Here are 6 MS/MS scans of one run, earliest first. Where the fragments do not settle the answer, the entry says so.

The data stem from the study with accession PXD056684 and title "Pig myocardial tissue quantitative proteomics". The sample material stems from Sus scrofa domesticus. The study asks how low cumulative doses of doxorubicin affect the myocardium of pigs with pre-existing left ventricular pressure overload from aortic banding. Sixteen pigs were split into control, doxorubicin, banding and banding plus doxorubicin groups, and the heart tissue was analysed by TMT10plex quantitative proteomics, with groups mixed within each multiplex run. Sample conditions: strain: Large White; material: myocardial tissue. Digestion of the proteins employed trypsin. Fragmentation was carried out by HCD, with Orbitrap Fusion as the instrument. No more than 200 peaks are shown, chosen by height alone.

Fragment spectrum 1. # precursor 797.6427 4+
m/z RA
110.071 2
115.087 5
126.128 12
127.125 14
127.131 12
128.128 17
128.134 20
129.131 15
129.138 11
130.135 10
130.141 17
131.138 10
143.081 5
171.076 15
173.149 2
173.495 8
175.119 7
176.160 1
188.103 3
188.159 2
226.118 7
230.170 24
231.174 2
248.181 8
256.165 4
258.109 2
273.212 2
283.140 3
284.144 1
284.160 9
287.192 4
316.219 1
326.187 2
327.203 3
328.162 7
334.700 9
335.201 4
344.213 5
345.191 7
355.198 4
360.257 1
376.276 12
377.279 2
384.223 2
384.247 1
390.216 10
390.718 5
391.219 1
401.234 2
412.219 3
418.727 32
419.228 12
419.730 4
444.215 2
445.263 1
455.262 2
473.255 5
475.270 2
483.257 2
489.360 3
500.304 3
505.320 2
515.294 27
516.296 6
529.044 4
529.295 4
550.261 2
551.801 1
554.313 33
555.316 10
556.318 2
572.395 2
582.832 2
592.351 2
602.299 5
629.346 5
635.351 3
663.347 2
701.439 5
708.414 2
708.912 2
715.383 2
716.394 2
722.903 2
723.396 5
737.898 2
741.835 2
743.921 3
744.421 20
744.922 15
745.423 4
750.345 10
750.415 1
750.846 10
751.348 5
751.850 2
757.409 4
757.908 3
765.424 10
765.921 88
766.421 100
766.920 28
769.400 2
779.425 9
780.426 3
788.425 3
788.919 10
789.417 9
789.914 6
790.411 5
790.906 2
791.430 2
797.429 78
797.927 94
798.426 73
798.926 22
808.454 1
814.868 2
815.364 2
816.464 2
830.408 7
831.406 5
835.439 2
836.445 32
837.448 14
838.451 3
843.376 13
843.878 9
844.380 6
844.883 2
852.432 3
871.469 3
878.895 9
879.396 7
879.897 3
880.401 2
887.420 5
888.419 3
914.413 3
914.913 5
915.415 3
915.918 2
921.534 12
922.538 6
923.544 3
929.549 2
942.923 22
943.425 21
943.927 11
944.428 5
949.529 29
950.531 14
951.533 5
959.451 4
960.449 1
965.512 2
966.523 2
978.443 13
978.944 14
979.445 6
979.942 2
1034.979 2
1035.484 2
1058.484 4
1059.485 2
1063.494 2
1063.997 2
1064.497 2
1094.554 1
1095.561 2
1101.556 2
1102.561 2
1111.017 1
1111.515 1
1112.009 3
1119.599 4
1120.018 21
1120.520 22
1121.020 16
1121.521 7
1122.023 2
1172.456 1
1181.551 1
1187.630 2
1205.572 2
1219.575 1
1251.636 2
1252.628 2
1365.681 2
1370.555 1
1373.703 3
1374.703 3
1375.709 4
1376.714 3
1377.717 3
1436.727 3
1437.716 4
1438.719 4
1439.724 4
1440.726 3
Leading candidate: [+229.1629]-GPP[+15.9949]GPQGLP[+15.9949]GLAGAAGEP[+15.9949]GRDGNP[+15.9949]GSDGLP[+15.9949]GR
Conf.: 70%
Lower-ranked matches: none in contention
Assigned peaks: y1 175.12; y3 345.19; y5 515.29; y9 887.42; y9^2 444.22; y11 1058.48; y15^2 750.35; y16^2 814.87; y17^2 843.38; y18^2 878.90; y19^2 914.41; y20^2 942.92; y21^2 978.44; y22^2 1034.98; y23^2 1063.49; y24^2 1120.02; b1 287.19; b2 384.25; b4 554.31; b6 779.43; b7 836.45; b8 949.53; b10 1119.60; y3-NH3 328.16; y15-NH3^2 741.84; y24-H2O^2 1111.02; a7 808.45; a8 921.53; AGE internal 258.11; GPQ internal 283.14; GLP[+15.9949] internal 284.16; P[+15.9949]GLA internal 355.20; QGLP[+15.9949] internal 412.22; P[+15.9949]GLAGA internal 483.26; PP[+15.9949]GPQG internal 550.26; tag ion 230.17; reporter 126.13; reporter 127.13; reporter 127.13; reporter 128.13; reporter 128.13; reporter 129.13; reporter 129.14; reporter 130.14; reporter 130.14; reporter 131.14; tag ion iso1 231.17; y5 iso1 516.30; b4 iso1 555.32; b4 iso2 556.32; y15^2 iso1 750.85; y15^2 iso2 751.35; y15^2 iso3 751.85; b6 iso1 780.43; y16^2 iso1 815.36; b7 iso1 837.45; b7 iso2 838.45; y17^2 iso1 843.88; y17^2 iso2 844.38; y17^2 iso3 844.88; y18^2 iso1 879.40; y18^2 iso2 879.90; y18^2 iso3 880.40; y9 iso1 888.42; y19^2 iso1 914.91; y19^2 iso2 915.42; y19^2 iso3 915.92; a8 iso1 922.54; a8 iso2 923.54; y20^2 iso1 943.43; y20^2 iso2 943.93; y20^2 iso3 944.43; b8 iso1 950.53; b8 iso2 951.53; y21^2 iso1 978.94; y21^2 iso2 979.45; y21^2 iso3 979.94; y22^2 iso1 1035.48; y11 iso1 1059.49; y23^2 iso1 1064.00; y23^2 iso2 1064.50; y24-H2O^2 iso1 1111.52; y24-H2O^2 iso2 1112.01; y24^2 iso1 1120.52; y24^2 iso2 1121.02; y24^2 iso3 1121.52

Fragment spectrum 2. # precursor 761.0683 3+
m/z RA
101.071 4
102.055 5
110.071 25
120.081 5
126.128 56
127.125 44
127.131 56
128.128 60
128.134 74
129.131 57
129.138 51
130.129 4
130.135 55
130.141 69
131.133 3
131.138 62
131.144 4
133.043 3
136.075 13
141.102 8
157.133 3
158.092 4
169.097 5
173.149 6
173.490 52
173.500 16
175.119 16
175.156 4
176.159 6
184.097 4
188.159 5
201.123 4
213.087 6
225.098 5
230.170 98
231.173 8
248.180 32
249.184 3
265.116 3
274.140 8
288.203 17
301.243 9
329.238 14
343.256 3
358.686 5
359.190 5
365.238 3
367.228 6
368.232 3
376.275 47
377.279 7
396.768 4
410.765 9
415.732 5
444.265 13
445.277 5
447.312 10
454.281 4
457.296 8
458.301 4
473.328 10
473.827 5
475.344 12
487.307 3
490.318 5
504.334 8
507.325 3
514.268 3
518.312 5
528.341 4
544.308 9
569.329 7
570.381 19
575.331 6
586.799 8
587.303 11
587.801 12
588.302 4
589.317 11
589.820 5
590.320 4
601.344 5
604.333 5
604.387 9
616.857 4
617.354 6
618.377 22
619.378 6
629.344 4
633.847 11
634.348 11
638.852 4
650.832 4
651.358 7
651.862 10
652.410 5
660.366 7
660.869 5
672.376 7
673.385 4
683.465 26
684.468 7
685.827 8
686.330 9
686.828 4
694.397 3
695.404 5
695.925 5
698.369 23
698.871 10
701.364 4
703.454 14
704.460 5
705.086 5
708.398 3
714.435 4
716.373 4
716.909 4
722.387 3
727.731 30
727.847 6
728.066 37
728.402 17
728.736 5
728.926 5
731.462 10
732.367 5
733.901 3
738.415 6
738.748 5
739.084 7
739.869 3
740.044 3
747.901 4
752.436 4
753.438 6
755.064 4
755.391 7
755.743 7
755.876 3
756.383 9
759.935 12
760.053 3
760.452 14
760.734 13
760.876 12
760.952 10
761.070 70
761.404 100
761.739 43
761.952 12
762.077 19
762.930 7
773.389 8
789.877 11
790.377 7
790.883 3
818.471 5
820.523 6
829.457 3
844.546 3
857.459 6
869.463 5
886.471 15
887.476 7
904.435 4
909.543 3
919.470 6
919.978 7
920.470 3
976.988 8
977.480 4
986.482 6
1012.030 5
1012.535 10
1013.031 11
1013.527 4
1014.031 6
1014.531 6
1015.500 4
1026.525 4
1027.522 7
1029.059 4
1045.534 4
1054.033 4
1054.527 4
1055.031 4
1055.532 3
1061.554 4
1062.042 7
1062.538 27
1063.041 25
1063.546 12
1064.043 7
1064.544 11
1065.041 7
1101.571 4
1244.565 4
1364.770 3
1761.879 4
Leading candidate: [+229.1629]-VDK[+100.0160]VDEERYDVEVK[+229.1629]
Conf.: 90%
Lower-ranked matches: none in contention
PTMs: a TMT 6/10/11-plex tag on the N-terminus, succinylation on K3 and a TMT 6/10/11-plex tag on K14
Cleavages seen: 13 of 13
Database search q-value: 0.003
Assigned peaks: y1 376.28; y2 475.34; y3 604.39; y4 703.45; y7^2 569.33; y8^2 633.85; y9^2 698.37; y10^2 755.88; y12^2 919.47; y13^2 976.99; b1 329.24; b2 444.27; b3 672.38; b5 886.47; b8^2 650.83; b9^2 732.37; b10^2 789.88; b4-H2O 753.44; a1 301.24; p-H2O^3 755.06; p-NH3^3 755.39; p^3 761.07; imm. E 102.06; imm. Y 136.08; tag ion 230.17; reporter 126.13; reporter 127.13; reporter 127.13; reporter 128.13; reporter 128.13; reporter 129.13; reporter 129.14; reporter 130.13; reporter 130.14; reporter 130.14; reporter 131.13; reporter 131.14; reporter 131.14; tag ion iso1 231.17; y1 iso1 377.28; y8^2 iso1 634.35; b3 iso1 673.39; y9^2 iso1 698.87; y4 iso1 704.46; p^3 iso1 761.40; p^3 iso2 761.74; p^3 iso3 762.08; b10^2 iso1 790.38; b10^2 iso2 790.88; b5 iso1 887.48; y12^2 iso1 919.98

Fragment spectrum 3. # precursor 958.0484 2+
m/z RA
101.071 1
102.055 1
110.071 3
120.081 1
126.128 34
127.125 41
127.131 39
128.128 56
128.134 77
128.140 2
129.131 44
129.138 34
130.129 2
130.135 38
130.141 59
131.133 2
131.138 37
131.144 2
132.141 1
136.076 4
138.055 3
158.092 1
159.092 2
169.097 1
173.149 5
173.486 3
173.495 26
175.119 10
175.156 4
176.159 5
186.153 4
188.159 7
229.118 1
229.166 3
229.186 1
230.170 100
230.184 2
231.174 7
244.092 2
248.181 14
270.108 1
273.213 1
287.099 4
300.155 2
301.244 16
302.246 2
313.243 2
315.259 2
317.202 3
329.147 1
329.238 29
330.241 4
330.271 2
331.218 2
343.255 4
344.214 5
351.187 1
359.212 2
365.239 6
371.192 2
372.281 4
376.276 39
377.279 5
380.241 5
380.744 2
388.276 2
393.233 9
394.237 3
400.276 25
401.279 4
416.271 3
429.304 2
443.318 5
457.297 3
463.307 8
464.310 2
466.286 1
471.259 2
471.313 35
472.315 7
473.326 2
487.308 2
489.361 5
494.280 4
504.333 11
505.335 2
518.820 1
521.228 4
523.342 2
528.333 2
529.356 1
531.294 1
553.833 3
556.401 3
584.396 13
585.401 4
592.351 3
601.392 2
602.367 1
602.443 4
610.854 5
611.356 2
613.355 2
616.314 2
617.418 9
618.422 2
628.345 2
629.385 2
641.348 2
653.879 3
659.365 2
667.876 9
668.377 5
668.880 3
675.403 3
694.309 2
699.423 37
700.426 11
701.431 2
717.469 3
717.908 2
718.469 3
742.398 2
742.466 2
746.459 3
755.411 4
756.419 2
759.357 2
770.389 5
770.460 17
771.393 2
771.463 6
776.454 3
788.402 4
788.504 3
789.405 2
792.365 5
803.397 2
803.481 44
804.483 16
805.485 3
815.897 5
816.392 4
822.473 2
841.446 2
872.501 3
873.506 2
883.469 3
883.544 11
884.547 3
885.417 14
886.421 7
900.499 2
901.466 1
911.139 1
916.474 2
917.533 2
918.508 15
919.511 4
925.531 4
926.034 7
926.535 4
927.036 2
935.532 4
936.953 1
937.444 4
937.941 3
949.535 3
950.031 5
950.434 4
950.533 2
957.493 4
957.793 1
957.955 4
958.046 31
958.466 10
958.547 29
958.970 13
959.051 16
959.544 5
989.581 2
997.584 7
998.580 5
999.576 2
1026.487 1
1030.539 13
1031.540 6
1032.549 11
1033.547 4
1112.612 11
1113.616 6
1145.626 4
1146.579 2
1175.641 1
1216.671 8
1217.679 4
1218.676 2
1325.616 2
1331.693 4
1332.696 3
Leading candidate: [+229.1629]-VAAIDALNN[+0.9840]GELQK[+229.1629]
Conf.: 99%
Lower-ranked matches: none in contention
PTMs: a TMT 6/10/11-plex tag on the N-terminus, deamidation on N9 and a TMT 6/10/11-plex tag on K14
Cleavages seen: 13 of 13
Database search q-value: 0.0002
Organism: Sus scrofa
Assigned peaks: y1 376.28; y2 504.33; y3 617.42; y4 746.46; y5 803.48; y6 918.51; y7 1032.55; y8 1145.63; y9 1216.67; y10 1331.69; b1 329.24; b2 400.28; b3 471.31; b4 584.40; b5 699.42; b6 770.46; b7 883.54; b8 997.58; b9 1112.61; y2-NH3 487.31; y6-H2O 900.50; a1 301.24; a2 372.28; a3 443.32; a4 556.40; a6 742.47; p-NH3^2 949.54; p^2 958.05; ID internal 229.12; NN[+0.9840]G internal 287.10; AID internal 300.16; ELQ internal 371.19; imm. Q 101.07; imm. E 102.06; tag ion 230.17; reporter 126.13; reporter 127.13; reporter 127.13; reporter 128.13; reporter 128.13; reporter 128.14; reporter 129.13; reporter 129.14; reporter 130.13; reporter 130.14; reporter 130.14; reporter 131.13; reporter 131.14; reporter 131.14; reporter iso1 132.14; tag ion iso1 231.17; a1 iso1 302.25; b1 iso1 330.24; y1 iso1 377.28; b2 iso1 401.28; b3 iso1 472.32; y2 iso1 505.34; b4 iso1 585.40; y3 iso1 618.42; b5 iso1 700.43; b5 iso2 701.43; b6 iso1 771.46; y5 iso1 804.48; y5 iso2 805.49; b7 iso1 884.55; y6 iso1 919.51; p-NH3^2 iso1 950.03; p-NH3^2 iso2 950.53; p^2 iso1 958.55; p^2 iso2 959.05; b8 iso1 998.58; b8 iso2 999.58; y7 iso1 1033.55; b9 iso1 1113.62; y9 iso1 1217.68; y9 iso2 1218.68; y10 iso1 1332.70

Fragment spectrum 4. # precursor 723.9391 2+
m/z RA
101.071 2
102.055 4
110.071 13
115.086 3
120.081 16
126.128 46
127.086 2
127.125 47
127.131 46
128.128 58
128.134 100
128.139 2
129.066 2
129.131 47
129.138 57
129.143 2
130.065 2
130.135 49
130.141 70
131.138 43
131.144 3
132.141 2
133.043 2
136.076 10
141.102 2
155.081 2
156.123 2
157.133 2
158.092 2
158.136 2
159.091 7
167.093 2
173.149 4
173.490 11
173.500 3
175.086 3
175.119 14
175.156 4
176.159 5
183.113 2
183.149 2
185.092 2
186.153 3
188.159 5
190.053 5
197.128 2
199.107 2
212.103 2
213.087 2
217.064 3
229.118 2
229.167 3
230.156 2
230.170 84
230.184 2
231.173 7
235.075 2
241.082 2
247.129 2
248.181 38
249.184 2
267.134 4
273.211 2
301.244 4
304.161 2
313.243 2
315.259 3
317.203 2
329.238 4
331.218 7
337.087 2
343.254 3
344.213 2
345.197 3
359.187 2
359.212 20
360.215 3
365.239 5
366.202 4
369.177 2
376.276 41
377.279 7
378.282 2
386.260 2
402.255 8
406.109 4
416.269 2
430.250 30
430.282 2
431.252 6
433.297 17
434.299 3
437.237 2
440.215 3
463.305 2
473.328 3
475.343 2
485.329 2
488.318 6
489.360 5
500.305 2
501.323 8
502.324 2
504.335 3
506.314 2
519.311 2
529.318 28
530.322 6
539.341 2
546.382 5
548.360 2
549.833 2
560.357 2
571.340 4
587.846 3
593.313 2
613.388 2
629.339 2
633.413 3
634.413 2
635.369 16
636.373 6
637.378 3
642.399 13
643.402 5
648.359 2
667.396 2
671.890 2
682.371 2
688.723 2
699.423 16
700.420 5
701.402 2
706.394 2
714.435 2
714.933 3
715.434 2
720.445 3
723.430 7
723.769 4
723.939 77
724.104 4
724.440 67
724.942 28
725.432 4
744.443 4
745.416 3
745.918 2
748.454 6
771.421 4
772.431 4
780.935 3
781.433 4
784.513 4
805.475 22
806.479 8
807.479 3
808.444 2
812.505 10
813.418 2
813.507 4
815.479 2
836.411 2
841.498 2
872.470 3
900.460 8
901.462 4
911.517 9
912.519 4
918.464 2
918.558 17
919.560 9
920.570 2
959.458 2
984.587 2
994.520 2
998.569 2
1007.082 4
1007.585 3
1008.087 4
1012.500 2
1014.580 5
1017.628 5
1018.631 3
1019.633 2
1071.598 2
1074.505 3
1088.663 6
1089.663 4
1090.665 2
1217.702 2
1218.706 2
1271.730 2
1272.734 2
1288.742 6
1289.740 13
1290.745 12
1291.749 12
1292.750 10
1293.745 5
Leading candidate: [+229.1629]-EAVLGLW[+15.9949]GK[+229.1629]
Conf.: 90%
Lower-ranked matches: none in contention
PTMs: a TMT 6/10/11-plex tag on the N-terminus, oxidation on W7 and a TMT 6/10/11-plex tag on K9
Cleavages seen: 8 of 8
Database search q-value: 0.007
Assigned peaks: y1 376.28; y2 433.30; y3 635.37; y4 748.45; y5 805.48; y6 918.56; y7 1017.63; y8 1088.66; b1 359.21; b2 430.25; b3 529.32; b4 642.40; b5 699.42; b6 812.51; b7 1014.58; b8 1071.60; y2-NH3 416.27; a1 331.22; a2 402.26; a3 501.32; a6 784.51; p-H2O^2 714.93; p^2 723.94; imm. E 102.06; imm. W 159.09; tag ion 230.17; reporter 126.13; reporter 127.13; reporter 127.13; reporter 128.13; reporter 128.13; reporter 128.14; reporter 129.13; reporter 129.14; reporter 129.14; reporter 130.14; reporter 130.14; reporter 131.14; reporter 131.14; reporter iso1 132.14; tag ion iso1 231.17; b1 iso1 360.22; y1 iso1 377.28; y1 iso2 378.28; b2 iso1 431.25; y2 iso1 434.30; a3 iso1 502.32; b3 iso1 530.32; y3 iso1 636.37; y3 iso2 637.38; b4 iso1 643.40; b5 iso1 700.42; p-H2O^2 iso1 715.43; p^2 iso1 724.44; p^2 iso2 724.94; y5 iso1 806.48; y5 iso2 807.48; b6 iso1 813.51; y6 iso1 919.56; y6 iso2 920.57; y7 iso1 1018.63; y7 iso2 1019.63; y8 iso1 1089.66; y8 iso2 1090.67

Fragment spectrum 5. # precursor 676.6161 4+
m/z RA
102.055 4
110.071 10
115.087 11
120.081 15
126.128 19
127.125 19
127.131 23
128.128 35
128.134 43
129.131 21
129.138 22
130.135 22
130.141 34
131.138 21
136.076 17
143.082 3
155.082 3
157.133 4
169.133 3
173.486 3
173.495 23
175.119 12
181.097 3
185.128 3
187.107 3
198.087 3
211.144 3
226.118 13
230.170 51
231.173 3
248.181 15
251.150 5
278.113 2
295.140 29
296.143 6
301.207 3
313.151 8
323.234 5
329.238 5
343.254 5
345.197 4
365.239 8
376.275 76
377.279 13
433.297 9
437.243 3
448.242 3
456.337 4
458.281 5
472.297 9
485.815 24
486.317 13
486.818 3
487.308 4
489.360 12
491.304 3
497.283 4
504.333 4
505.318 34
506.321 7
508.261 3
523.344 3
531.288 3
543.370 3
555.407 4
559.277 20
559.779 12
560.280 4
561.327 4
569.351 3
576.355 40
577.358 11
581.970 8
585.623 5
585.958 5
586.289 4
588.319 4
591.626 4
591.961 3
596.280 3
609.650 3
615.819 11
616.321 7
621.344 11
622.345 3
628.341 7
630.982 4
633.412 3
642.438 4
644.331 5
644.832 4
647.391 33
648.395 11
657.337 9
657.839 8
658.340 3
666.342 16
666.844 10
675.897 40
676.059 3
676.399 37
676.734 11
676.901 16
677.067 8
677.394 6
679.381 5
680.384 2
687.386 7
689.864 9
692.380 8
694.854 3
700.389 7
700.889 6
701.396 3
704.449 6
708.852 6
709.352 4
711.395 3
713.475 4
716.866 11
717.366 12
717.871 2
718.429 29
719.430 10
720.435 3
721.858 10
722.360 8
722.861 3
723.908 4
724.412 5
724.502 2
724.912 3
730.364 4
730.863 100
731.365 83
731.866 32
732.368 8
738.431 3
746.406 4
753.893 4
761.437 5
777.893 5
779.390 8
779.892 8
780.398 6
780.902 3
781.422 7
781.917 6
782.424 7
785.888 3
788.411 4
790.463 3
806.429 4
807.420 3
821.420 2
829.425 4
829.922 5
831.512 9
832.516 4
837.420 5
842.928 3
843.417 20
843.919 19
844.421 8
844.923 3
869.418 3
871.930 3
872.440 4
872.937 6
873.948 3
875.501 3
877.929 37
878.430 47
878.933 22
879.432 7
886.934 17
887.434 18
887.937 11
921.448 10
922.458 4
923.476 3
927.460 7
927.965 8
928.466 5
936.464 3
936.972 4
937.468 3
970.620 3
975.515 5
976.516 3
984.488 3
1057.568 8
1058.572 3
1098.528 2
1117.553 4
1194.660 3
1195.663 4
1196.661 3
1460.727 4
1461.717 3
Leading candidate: [+229.1629]-VWSRDEDITEPQSVLAAAEK[+229.1629] via the M+1 peak
Conf.: 99%
Lower-ranked matches: none in contention
PTMs: a TMT 6/10/11-plex tag on the N-terminus and a TMT 6/10/11-plex tag on K20
Cleavages seen: 15 of 19
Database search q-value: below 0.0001
Assigned peaks: y1 376.28; y2 505.32; y3 576.36; y4 647.39; y5 718.43; y6 831.51; b1 329.24; b5^2 437.24; b7 1117.55; b7^2 559.28; b8^2 615.82; b9^2 666.34; b10 1460.73; b10^2 730.86; b11^2 779.39; b12^2 843.42; b13^2 886.93; b14^2 936.46; y2-H2O 487.31; b9-H2O^2 657.34; b10-H2O^2 721.86; b13-H2O^2 877.93; b13-NH3^2 878.43; b14-H2O^2 927.46; AA-CO internal 115.09; AA internal 143.08; LA-CO internal 157.13; LA internal 185.13; SV internal 187.11; PQ internal 226.12; PQS-H2O internal 295.14; PQS internal 313.15; imm. E 102.06; tag ion 230.17; reporter 126.13; reporter 127.13; reporter 127.13; reporter 128.13; reporter 128.13; reporter 129.13; reporter 129.14; reporter 130.14; reporter 130.14; reporter 131.14; tag ion iso1 231.17; PQS-H2O internal iso1 296.14; y1 iso1 377.28; y2 iso1 506.32; b7^2 iso1 559.78; b7^2 iso2 560.28; y3 iso1 577.36; b8^2 iso1 616.32; y4 iso1 648.40; b9-H2O^2 iso1 657.84; b9-H2O^2 iso2 658.34; b9^2 iso1 666.84; y5 iso1 719.43; y5 iso2 720.44; b10-H2O^2 iso1 722.36; b10-H2O^2 iso2 722.86; b10^2 iso1 731.37; b10^2 iso2 731.87; b10^2 iso3 732.37; b11^2 iso1 779.89; b11^2 iso2 780.40; b11^2 iso3 780.90; y6 iso1 832.52; b12^2 iso1 843.92; b12^2 iso2 844.42; b12^2 iso3 844.92; b13-NH3^2 iso1 878.93; b13-NH3^2 iso2 879.43; b13^2 iso1 887.43; b13^2 iso2 887.94; b14-H2O^2 iso1 927.97; b14-H2O^2 iso2 928.47; b14^2 iso1 936.97; b14^2 iso2 937.47

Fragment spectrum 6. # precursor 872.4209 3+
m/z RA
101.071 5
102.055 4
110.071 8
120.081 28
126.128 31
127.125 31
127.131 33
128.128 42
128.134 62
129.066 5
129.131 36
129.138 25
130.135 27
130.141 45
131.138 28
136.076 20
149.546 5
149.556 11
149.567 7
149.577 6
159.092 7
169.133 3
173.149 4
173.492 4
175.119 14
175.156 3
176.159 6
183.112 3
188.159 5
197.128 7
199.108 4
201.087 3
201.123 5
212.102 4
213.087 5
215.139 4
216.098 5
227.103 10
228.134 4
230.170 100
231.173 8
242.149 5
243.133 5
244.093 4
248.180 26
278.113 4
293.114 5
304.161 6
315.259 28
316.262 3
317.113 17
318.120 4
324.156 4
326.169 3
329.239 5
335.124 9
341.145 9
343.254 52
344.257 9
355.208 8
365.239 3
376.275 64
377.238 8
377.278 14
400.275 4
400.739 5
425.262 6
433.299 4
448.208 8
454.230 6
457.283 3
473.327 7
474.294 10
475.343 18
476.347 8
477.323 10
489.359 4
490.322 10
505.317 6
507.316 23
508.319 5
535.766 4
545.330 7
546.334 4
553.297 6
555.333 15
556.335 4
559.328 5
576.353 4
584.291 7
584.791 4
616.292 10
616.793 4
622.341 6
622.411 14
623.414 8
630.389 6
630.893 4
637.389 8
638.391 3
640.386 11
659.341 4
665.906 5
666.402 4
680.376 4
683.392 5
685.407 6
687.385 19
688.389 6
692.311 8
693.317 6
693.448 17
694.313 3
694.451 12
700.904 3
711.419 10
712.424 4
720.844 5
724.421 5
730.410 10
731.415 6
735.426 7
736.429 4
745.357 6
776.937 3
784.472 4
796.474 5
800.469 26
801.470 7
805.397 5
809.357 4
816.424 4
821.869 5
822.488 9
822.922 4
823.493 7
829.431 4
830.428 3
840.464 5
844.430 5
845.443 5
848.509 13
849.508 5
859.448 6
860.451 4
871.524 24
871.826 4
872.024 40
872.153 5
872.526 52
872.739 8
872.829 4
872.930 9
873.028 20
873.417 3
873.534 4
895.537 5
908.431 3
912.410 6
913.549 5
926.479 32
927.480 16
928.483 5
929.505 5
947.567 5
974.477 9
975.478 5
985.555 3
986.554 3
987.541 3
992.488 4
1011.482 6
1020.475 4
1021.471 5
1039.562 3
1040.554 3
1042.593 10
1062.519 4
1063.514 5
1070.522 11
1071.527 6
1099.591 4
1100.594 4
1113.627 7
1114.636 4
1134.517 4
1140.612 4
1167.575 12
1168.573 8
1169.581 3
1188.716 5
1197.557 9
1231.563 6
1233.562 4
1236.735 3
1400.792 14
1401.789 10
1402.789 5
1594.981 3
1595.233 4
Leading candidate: [+229.1629]-FIFSSDITN[+0.9840]EPPEVFQDM[+15.9949]PR
Conf.: 45%
Lower-ranked matches: none in contention
Assigned peaks: y1 175.12; y6 809.36; y7 908.43; y9 1134.52; y10 1231.56; y10^2 616.29; b1 377.24; b2 490.32; b3 637.39; b4 724.42; b6 926.48; b7 1039.56; b8 1140.61; y3-CH4SO 355.21; y6-CH4SO 745.36; y7-CH4SO 844.43; y9-CH4SO 1070.52; y10-CH4SO 1167.58; y10-CH4SO^2 584.29; imm. Q 101.07; imm. E 102.06; imm. F 120.08; tag ion 230.17; reporter 126.13; reporter 127.13; reporter 127.13; reporter 128.13; reporter 128.13; reporter 129.13; reporter 129.14; reporter 130.14; reporter 130.14; reporter 131.14; tag ion iso1 231.17; y10-CH4SO^2 iso1 584.79; y10^2 iso1 616.79; b3 iso1 638.39; b6 iso1 927.48; b6 iso2 928.48; y9-CH4SO iso1 1071.53; y10-CH4SO iso1 1168.57; y10-CH4SO iso2 1169.58